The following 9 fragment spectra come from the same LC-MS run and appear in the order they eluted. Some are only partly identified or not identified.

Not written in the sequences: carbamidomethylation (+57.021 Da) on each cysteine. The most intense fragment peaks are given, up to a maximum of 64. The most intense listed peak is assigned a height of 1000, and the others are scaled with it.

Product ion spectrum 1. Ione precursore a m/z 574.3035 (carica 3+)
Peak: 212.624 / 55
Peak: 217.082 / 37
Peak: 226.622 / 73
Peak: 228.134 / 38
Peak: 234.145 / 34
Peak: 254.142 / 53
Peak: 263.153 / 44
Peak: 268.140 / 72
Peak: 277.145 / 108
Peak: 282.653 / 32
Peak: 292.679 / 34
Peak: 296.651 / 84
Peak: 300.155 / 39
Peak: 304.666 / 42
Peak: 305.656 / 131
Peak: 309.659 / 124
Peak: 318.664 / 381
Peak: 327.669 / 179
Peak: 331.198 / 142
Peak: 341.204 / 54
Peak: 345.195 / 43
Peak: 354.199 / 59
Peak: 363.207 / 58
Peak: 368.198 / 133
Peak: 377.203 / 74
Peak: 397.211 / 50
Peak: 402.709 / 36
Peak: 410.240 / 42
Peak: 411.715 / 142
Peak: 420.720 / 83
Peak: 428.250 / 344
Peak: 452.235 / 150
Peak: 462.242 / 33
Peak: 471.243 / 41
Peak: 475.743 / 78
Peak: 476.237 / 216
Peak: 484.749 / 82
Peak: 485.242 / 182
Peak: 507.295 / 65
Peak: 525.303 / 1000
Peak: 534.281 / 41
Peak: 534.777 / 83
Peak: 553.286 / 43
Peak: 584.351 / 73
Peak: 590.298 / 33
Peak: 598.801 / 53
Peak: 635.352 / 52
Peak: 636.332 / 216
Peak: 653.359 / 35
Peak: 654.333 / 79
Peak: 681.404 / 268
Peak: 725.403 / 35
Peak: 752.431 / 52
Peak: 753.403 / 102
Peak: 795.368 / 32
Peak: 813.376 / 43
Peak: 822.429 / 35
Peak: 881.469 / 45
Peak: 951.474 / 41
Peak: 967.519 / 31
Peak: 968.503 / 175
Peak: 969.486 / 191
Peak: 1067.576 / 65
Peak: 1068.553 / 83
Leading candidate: RGTHTTVSQ(+0.98)VQPPPSK
Match confidence: 99%
Other contenders: -
Formula: C73H121N23O25 | Calculated mass: 1719.8904 Da | Backbone bonds with an ion: 11 of 15 | Protein's organism: Homo sapiens
Matched peaks: {"217.082": "internal SQ(+0.98)", "226.622": "b(4)++", "228.134": "internal VQ", "234.145": "y(2)", "263.153": "y(5)++", "268.140": "b(5)-H2O++", "277.145": "b(5)++", "318.664": "b(6)-H2O++", "327.669": "b(6)++", "331.198": "y(3)", "368.198": "b(7)-H2O++", "377.203": "b(7)++", "410.240": "y(4)-H2O", "411.715": "b(8)-H2O++", "420.720": "b(8)++", "428.250": "y(4)", "452.235": "b(4)", "475.743": "y(9)-H2O++", "476.237": "b(9)-H2O++", "484.749": "y(9)++", "485.242": "b(9)++", "507.295": "y(5)-H2O", "525.303": "y(5)", "534.281": "y(10)++", "534.777": "b(10)++", "553.286": "b(5)", "590.298": "b(11)-NH3++", "598.801": "b(11)++", "635.352": "y(6)-H2O", "636.332": "b(6)-H2O", "653.359": "y(6)", "654.333": "b(6)", "725.403": "a(7)", "752.431": "y(7)", "753.403": "b(7)", "822.429": "b(8)-H2O", "881.469": "y(8)", "951.474": "b(9)-H2O", "968.503": "y(9)", "969.486": "b(9)", "1067.576": "y(10)", "1068.553": "b(10)"}

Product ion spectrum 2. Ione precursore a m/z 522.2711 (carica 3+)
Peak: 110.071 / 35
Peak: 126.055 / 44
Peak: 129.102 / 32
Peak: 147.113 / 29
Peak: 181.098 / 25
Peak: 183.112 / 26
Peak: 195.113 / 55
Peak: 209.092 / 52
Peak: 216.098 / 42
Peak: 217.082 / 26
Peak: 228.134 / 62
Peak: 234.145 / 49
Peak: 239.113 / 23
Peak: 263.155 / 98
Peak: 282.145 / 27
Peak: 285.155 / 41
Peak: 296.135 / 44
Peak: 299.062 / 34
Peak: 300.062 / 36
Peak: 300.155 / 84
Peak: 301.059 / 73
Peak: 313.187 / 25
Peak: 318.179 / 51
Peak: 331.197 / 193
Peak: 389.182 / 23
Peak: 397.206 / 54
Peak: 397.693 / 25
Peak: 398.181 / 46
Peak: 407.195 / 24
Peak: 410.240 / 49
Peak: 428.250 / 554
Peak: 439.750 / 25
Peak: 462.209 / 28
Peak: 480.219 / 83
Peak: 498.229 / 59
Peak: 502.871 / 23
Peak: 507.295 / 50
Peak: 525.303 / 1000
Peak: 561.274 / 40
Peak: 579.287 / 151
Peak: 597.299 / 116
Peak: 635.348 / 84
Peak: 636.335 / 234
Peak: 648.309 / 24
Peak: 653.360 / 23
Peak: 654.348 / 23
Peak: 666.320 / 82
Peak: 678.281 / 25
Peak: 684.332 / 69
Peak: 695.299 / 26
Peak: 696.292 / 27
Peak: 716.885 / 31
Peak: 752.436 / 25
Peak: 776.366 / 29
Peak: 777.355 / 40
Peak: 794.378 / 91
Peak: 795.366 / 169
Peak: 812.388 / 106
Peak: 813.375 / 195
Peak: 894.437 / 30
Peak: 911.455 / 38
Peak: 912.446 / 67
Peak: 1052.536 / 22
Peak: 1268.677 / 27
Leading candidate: GTHTTVSQVQPPPSK selected as M+1
Match confidence: 80%
Other contenders: GTHTTVSQ(+0.98)VQPPPSK, probability 5%
Protein's organism: Homo sapiens
Matched peaks, assuming the first: {"110.071": "imm(H)", "129.102": "y(1)-H2O", "147.113": "y(1)", "195.113": "internal PP", "216.098": "internal SQ", "228.134": "internal QV", "234.145": "y(2)", "239.113": "internal TH", "263.155": "y(5)++", "282.145": "internal PPS", "296.135": "b(3)", "313.187": "y(3)-H2O", "318.179": "y(6)-H2O++", "331.197": "y(3)", "397.693": "b(8)-H2O++", "398.181": "b(8)-NH3++", "410.240": "y(4)-H2O", "428.250": "y(4)", "480.219": "b(5)-H2O", "498.229": "b(5)", "507.295": "y(5)-H2O", "525.303": "y(5)", "579.287": "b(6)-H2O", "597.299": "b(6)", "635.348": "y(6)-H2O", "636.335": "y(6)-NH3", "653.360": "y(6)", "666.320": "b(7)-H2O", "684.332": "b(7)", "752.436": "y(7)", "794.378": "b(8)-H2O", "795.366": "b(8)-NH3", "812.388": "b(8)", "894.437": "b(9)-NH3", "911.455": "b(9)", "1268.677": "y(12)"}

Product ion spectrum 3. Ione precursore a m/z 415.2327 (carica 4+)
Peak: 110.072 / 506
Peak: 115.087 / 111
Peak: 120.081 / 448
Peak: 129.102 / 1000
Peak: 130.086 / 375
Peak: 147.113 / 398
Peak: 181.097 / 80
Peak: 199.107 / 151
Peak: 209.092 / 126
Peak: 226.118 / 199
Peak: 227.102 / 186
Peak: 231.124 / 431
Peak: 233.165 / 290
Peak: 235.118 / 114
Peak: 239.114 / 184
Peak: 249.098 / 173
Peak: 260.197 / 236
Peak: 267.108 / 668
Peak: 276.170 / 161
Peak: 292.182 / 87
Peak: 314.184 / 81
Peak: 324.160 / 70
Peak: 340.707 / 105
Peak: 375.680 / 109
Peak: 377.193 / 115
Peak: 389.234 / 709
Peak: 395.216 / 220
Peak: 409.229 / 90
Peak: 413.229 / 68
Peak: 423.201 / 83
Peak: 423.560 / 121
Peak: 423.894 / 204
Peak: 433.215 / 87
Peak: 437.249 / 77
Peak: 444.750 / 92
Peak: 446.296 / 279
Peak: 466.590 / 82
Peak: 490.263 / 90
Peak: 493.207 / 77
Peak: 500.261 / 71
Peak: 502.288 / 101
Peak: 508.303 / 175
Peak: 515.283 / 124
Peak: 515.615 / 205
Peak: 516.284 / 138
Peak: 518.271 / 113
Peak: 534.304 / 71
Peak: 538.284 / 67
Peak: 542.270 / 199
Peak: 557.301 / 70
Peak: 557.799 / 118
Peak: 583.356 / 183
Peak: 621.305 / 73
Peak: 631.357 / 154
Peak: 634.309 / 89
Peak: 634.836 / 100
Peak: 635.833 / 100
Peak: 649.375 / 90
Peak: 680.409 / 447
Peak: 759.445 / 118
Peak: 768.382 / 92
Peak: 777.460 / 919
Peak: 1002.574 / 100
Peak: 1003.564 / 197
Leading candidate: IFKHEPQ(+0.98)PPHSVLK
Match confidence: 95%
Other contenders: -
Formula: C78H120N20O20 | Calculated mass: 1656.8988 Da | Backbone bonds with an ion: 10 of 13 | Protein's organism: Homo sapiens
Matched peaks: {"110.072": "imm(H)", "120.081": "imm(F)", "129.102": "y(1)-H2O", "130.086": "y(1)-NH3", "147.113": "y(1)", "199.107": "internal EP-CO", "209.092": "internal EP-H2O", "227.102": "internal EP", "233.165": "a(2)", "235.118": "internal PH", "239.114": "internal HE-CO", "249.098": "internal HE-H2O", "260.197": "y(2)", "267.108": "internal HE", "276.170": "internal FK", "292.182": "y(5)++", "340.707": "y(6)++", "389.234": "y(7)++", "413.229": "internal FKH", "423.894": "y(11)+++", "437.249": "internal HSVL", "444.750": "y(8)-H2O++", "446.296": "y(4)", "466.590": "y(12)+++", "493.207": "internal HEPQ(+0.98)", "502.288": "y(9)++", "508.303": "b(4)-H2O", "515.615": "y(13)+++", "518.271": "internal PPHSV", "534.304": "internal PHSVL", "538.284": "b(9)++", "542.270": "internal FKHE", "557.799": "y(10)-H2O++", "583.356": "y(5)", "631.357": "internal PPHSVL", "680.409": "y(6)", "759.445": "y(7)-H2O", "777.460": "y(7)", "1003.564": "y(9)"}

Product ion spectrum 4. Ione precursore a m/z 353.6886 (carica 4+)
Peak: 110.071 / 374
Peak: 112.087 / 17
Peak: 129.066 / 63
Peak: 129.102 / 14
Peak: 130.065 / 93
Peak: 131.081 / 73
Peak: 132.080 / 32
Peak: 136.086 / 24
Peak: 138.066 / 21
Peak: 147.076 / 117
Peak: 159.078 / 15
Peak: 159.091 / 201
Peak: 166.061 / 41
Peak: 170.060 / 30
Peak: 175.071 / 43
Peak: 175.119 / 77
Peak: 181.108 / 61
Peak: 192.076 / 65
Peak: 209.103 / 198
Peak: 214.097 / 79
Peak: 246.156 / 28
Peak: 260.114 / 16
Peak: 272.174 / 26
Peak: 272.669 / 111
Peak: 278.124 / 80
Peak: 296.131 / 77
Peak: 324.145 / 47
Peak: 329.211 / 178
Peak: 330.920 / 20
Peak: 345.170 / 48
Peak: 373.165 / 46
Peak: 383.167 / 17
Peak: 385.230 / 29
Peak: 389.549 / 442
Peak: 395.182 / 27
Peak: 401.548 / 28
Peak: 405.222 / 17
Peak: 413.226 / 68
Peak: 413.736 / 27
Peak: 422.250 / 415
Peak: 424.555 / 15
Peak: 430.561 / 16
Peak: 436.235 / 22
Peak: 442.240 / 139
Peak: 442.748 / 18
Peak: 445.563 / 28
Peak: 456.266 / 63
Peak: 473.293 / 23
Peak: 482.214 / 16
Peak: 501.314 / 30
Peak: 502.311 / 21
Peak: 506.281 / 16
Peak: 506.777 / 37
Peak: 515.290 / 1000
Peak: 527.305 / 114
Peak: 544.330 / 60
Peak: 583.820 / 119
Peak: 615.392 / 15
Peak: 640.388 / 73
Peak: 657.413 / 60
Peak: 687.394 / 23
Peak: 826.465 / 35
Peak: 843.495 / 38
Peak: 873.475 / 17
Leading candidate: SSAHWWLAARAR
Match confidence: 99%
Other contenders: -
Formula: C64H94N22O15 | Calculated mass: 1410.7269 Da | Backbone bonds with an ion: 10 of 11 | Protein's organism: Homo sapiens
Matched peaks: {"110.071": "imm(H)", "112.087": "imm(R-NH3)", "131.081": "internal SA-CO", "147.076": "a(2)", "159.078": "internal SA", "159.091": "imm(W)", "175.071": "b(2)", "175.119": "y(1)", "181.108": "internal AH-CO", "209.103": "internal AH", "246.156": "y(2)", "272.669": "y(5)++", "324.145": "internal HW", "329.211": "y(6)++", "345.170": "internal WW-CO", "373.165": "internal WW", "383.167": "b(4)", "385.230": "y(3)-NH3", "389.549": "y(9)+++", "395.182": "internal AHW", "413.226": "y(10)+++", "413.736": "y(7)-NH3++", "422.250": "y(7)++", "442.240": "y(11)+++", "456.266": "y(4)-NH3", "473.293": "y(4)", "482.214": "internal SAHW", "506.777": "y(8)-NH3++", "515.290": "y(8)++", "527.305": "y(5)-NH3", "544.330": "y(5)", "583.820": "y(9)++", "640.388": "y(6)-NH3", "657.413": "y(6)", "826.465": "y(7)-NH3", "843.495": "y(7)"}

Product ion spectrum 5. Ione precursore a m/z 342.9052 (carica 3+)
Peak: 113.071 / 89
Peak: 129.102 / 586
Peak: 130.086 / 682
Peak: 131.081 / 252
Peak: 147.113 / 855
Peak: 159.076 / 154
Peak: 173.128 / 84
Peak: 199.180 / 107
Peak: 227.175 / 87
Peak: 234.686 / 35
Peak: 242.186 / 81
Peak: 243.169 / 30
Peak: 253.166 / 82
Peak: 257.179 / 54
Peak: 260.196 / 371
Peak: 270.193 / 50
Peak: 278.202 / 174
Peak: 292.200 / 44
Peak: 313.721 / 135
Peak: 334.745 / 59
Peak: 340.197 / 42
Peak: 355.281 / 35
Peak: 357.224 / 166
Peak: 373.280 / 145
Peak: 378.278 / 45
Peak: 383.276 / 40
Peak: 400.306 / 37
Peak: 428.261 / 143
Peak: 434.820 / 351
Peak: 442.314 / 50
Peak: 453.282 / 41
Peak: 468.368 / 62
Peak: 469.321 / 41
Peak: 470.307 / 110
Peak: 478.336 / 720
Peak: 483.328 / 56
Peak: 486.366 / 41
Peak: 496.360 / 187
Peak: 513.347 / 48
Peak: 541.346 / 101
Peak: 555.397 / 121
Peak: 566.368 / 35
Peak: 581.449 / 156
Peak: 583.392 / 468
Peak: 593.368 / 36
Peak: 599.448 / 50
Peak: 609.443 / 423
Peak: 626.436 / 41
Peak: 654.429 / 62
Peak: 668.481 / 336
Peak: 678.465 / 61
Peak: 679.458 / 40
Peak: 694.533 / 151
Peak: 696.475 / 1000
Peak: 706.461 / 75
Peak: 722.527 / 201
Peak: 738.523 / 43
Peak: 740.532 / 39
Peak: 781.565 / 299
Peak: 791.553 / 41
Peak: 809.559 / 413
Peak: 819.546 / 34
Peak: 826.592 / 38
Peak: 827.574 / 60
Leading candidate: ASLRLLLLK
Match confidence: 99%
Other contenders: -
Formula: C48H91N13O11 | Calculated mass: 1025.6961 Da | Backbone bonds with an ion: 8 of 8 | Protein's organism: Homo sapiens
Matched peaks: {"129.102": "y(1)-H2O", "130.086": "y(1)-NH3", "131.081": "a(2)", "147.113": "y(1)", "159.076": "b(2)", "242.186": "y(2)-H2O", "243.169": "y(2)-NH3", "260.196": "y(2)", "357.224": "internal SLR", "373.280": "y(3)", "378.278": "y(6)++", "383.276": "internal LRL", "428.261": "b(4)", "434.820": "y(7)++", "470.307": "internal SLRL", "478.336": "y(8)++", "486.366": "y(4)", "496.360": "internal LRLL", "513.347": "a(5)", "541.346": "b(5)", "599.448": "y(5)", "626.436": "a(6)", "654.429": "b(6)", "738.523": "y(6)-NH3"}

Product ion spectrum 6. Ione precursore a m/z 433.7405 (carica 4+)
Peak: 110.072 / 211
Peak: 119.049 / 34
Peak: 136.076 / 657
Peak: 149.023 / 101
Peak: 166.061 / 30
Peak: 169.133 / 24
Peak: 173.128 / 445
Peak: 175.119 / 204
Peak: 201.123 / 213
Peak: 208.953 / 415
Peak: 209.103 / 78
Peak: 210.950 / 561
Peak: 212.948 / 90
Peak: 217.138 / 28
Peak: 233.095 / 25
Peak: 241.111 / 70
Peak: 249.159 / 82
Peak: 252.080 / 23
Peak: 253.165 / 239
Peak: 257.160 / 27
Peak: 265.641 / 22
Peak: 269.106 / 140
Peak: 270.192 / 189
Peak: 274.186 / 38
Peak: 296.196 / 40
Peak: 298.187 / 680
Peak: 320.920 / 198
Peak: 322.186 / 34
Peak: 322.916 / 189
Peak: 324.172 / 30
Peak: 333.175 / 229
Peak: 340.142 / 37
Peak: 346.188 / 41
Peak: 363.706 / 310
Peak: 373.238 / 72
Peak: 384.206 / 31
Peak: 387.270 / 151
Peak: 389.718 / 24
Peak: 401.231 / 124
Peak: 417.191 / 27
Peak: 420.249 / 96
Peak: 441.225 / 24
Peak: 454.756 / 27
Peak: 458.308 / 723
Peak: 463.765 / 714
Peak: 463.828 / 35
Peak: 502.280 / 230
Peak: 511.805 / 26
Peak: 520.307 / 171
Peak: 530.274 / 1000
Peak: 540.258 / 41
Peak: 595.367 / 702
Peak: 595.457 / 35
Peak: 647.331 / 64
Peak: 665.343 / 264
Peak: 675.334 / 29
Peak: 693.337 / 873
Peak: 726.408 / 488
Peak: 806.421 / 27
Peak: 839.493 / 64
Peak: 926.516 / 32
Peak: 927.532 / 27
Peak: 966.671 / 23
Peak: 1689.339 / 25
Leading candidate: LRMEYLSLMHAIVR
Match confidence: 99%
Other contenders: -
Formula: C77H130N22O19S2 | Calculated mass: 1730.9324 Da | Backbone bonds with an ion: 12 of 13 | Protein's organism: Homo sapiens
Matched peaks: {"110.072": "imm(H)", "136.076": "imm(Y)", "173.128": "internal LS-CO", "175.119": "y(1)", "201.123": "internal LS", "209.103": "internal HA", "241.111": "internal MH-CO", "253.165": "b(2)-NH3", "257.160": "y(2)-NH3", "265.641": "b(4)++", "269.106": "internal MH", "270.192": "b(2)", "274.186": "y(2)", "298.187": "y(5)++", "322.186": "internal HAI", "340.142": "internal MHA", "363.706": "y(6)++", "373.238": "a(3)", "384.206": "b(3)-NH3", "387.270": "y(3)", "401.231": "b(3)", "417.191": "internal RME", "420.249": "y(7)++", "454.756": "y(8)-H2O++", "458.308": "y(4)", "463.765": "y(8)++", "502.280": "a(4)", "520.307": "y(9)++", "530.274": "b(4)", "595.367": "y(5)", "665.343": "a(5)", "693.337": "b(5)", "726.408": "y(6)", "806.421": "b(6)", "839.493": "y(7)", "926.516": "y(8)"}

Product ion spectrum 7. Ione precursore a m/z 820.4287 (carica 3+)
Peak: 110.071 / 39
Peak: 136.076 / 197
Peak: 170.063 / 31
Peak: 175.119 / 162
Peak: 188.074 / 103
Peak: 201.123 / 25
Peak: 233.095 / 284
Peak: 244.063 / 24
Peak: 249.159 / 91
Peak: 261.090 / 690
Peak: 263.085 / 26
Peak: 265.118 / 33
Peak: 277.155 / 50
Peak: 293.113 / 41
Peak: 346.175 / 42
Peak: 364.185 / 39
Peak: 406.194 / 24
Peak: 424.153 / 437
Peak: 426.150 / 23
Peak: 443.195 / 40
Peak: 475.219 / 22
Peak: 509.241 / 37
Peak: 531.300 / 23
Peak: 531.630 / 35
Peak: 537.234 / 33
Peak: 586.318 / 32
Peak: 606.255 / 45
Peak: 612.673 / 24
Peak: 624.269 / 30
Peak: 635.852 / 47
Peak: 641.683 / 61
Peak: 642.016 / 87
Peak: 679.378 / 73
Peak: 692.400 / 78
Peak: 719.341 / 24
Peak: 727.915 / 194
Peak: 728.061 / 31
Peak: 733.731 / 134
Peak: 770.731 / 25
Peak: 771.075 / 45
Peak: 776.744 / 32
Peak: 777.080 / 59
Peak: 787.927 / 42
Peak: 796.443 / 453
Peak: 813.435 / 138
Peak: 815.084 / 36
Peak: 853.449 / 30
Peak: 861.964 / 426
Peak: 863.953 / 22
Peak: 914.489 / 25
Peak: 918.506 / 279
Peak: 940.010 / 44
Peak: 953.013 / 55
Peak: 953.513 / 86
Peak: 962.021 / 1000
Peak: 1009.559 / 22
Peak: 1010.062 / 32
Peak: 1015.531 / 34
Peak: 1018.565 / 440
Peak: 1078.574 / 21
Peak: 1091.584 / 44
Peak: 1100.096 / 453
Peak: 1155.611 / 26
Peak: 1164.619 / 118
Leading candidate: MEYLSLMHAIVRTTPYLQHR
Match confidence: 99%
Other contenders: -
Formula: C110H175N31O29S2 | Calculated mass: 2458.2613 Da | Backbone bonds with an ion: 15 of 19 | Protein's organism: Homo sapiens
Matched peaks: {"110.071": "imm(H)", "136.076": "imm(Y)", "175.119": "y(1)", "201.123": "internal LS", "233.095": "a(2)", "249.159": "internal YL-CO", "261.090": "b(2)", "265.118": "internal EY-CO", "277.155": "internal YL", "293.113": "internal EY", "346.175": "internal YLS-H2O", "364.185": "internal YLS", "406.194": "internal EYL", "424.153": "b(3)", "509.241": "a(4)", "537.234": "b(4)", "586.318": "y(9)++", "606.255": "b(5)-H2O", "624.269": "b(5)", "635.852": "y(10)++", "679.378": "y(17)+++", "692.400": "y(11)++", "719.341": "b(6)-H2O", "727.915": "y(12)++", "733.731": "y(18)+++", "776.744": "y(19)+++", "777.080": "y(19)+++ M+1", "787.927": "y(13)-NH3++", "796.443": "y(13)++", "813.435": "y(6)", "853.449": "y(14)-NH3++", "861.964": "y(14)++", "914.489": "y(7)", "918.506": "y(15)++", "953.013": "y(16)-H2O++", "953.513": "y(16)-NH3++", "962.021": "y(16)++", "1009.559": "y(17)-H2O++", "1010.062": "y(17)-H2O++ M+1", "1015.531": "y(8)", "1018.565": "y(17)++", "1091.584": "y(18)-NH3++", "1100.096": "y(18)++", "1155.611": "y(19)-H2O++", "1164.619": "y(19)++"}

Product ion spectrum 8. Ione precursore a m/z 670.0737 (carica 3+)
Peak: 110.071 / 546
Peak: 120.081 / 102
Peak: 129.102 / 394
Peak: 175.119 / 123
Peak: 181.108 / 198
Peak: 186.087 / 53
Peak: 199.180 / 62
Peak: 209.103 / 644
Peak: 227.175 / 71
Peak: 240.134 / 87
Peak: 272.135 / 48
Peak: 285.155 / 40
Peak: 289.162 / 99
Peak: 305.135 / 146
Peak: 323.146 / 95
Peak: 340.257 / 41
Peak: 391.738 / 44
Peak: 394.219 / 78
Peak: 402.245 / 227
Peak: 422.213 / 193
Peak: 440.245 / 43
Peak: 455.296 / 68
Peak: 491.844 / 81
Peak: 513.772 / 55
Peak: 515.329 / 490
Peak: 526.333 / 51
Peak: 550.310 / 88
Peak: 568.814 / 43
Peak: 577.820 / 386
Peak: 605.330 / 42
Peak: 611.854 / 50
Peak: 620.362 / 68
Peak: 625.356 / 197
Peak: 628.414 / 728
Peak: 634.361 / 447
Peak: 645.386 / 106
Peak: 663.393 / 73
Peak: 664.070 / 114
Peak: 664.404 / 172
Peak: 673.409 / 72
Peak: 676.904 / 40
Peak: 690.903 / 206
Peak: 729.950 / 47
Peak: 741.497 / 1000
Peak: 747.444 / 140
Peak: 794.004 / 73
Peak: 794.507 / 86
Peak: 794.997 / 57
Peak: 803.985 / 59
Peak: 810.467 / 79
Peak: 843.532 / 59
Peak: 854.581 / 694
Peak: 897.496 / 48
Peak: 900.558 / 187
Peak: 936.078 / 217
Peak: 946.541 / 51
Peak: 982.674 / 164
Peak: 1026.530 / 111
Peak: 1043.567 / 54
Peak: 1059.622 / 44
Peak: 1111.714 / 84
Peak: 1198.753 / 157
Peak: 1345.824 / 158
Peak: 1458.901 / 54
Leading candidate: HANVKIFSEKLLLLLNR
Match confidence: 99%
Other contenders: -
Formula: C93H158N26O23 | Calculated mass: 2007.1993 Da | Backbone bonds with an ion: 16 of 16 | Protein's organism: Homo sapiens
Matched peaks: {"110.071": "imm(H)", "120.081": "imm(F)", "175.119": "y(1)", "181.108": "a(2)", "186.087": "internal AN", "199.180": "internal LL-CO", "209.103": "b(2)", "227.175": "internal LL", "272.135": "y(2)-NH3", "285.155": "internal ANV", "289.162": "y(2)", "305.135": "b(3)-H2O", "323.146": "b(3)", "340.257": "internal LLL", "394.219": "a(4)", "402.245": "y(3)", "422.213": "b(4)", "440.245": "b(8)-H2O++", "455.296": "internal NVKI", "491.844": "y(8)++", "513.772": "b(9)++", "515.329": "y(4)", "550.310": "b(5)", "568.814": "b(10)-H2O++", "577.820": "b(10)++", "625.356": "b(11)-H2O++", "628.414": "y(5)", "634.361": "b(11)++", "645.386": "b(6)-H2O", "663.393": "b(6)", "664.070": "parent-H2O+++", "664.404": "parent-NH3+++", "673.409": "y(11)++", "690.903": "b(12)++", "729.950": "y(12)++", "741.497": "y(6)", "747.444": "b(13)++", "794.004": "y(13)++", "794.507": "y(13)++ M+1", "803.985": "b(14)++", "810.467": "b(7)", "843.532": "y(14)++", "854.581": "y(7)", "897.496": "b(8)", "900.558": "y(15)++", "936.078": "y(16)++", "982.674": "y(8)", "1026.530": "b(9)", "1111.714": "y(9)", "1198.753": "y(10)", "1345.824": "y(11)", "1458.901": "y(12)"}

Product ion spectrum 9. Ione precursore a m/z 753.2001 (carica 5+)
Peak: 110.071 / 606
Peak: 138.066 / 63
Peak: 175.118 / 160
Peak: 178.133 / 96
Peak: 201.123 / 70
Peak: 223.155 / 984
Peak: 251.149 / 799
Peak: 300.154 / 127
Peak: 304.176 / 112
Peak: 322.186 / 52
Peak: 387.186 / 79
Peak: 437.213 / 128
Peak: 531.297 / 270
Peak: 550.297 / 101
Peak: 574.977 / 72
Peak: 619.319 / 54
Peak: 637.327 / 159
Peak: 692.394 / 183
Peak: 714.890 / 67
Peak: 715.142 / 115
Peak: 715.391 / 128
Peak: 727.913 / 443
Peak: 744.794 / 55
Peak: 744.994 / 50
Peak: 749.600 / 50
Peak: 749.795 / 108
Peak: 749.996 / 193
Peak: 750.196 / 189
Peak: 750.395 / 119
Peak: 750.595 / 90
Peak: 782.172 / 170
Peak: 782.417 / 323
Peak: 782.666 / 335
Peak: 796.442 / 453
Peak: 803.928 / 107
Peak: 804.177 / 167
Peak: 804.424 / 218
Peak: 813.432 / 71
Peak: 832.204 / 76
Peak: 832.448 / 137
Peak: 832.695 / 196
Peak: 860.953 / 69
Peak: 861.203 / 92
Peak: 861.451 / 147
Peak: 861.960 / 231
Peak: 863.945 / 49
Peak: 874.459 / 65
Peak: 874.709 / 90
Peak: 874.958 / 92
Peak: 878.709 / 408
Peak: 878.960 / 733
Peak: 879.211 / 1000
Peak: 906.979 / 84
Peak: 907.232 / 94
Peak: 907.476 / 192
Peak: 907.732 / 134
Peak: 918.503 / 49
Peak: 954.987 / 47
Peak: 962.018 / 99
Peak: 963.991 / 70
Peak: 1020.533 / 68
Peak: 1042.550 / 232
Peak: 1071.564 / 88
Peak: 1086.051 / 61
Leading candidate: HIADLSPGDKLRMEYLSLMHAIVRTTPYLQHR
Match confidence: 90%
Other contenders: -
Formula: C167H269N49O46S2 | Calculated mass: 3760.9658 Da | Backbone bonds with an ion: 13 of 31 | Protein's organism: Homo sapiens
Matched peaks: {"110.071": "imm(H)", "175.118": "y(1)", "201.123": "internal LS", "223.155": "a(2)", "251.149": "b(2)", "300.154": "internal IAD", "304.176": "b(3)-H2O", "322.186": "b(3)", "387.186": "internal ADLS", "437.213": "b(4)", "531.297": "y(13)+++", "550.297": "b(5)", "574.977": "y(14)+++", "619.319": "b(6)-H2O", "637.327": "b(6)", "692.394": "y(11)++", "727.913": "y(12)++", "749.600": "parent-H2O^5", "749.795": "parent-NH3^5", "749.996": "parent-NH3^5 M+1", "750.196": "parent-NH3^5 M+2", "750.395": "parent-NH3^5 M+3", "796.442": "y(13)++", "813.432": "y(6)", "861.960": "y(14)++", "918.503": "y(15)++", "954.987": "b(17)-H2O++", "962.018": "y(16)++", "963.991": "b(17)++", "1020.533": "b(18)++", "1042.550": "y(26)+++", "1071.564": "y(27)+++", "1086.051": "b(19)++"}

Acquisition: Organism of origin: Homo sapiens. The peptides come from proteins digested with trypsin. Acquired with HCD fragmentation.